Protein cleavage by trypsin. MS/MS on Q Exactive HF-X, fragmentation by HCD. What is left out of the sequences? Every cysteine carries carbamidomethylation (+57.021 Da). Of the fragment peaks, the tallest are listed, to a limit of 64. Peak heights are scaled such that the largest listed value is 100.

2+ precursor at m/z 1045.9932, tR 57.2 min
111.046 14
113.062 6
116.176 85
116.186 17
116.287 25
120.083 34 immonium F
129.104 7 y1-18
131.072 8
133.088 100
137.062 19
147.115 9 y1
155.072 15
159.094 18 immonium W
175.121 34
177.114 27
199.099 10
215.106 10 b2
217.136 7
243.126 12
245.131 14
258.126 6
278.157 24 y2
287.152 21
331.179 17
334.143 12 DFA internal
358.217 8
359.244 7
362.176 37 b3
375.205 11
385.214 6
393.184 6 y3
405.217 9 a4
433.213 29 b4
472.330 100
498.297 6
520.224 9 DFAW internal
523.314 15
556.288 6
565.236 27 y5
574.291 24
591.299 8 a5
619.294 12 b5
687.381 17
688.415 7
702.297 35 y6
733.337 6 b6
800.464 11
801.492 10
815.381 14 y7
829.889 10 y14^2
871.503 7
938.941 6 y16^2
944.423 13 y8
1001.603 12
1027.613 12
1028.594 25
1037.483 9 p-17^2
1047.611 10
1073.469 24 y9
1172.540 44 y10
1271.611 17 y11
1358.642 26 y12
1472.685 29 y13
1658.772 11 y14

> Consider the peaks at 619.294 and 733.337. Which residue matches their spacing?
The gap amounts to 114.043; the matching residue is asparagine (N) at residue mass 114.043.

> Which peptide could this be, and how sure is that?
  VDFAWNSVVEEIHGDDMK	high, 99%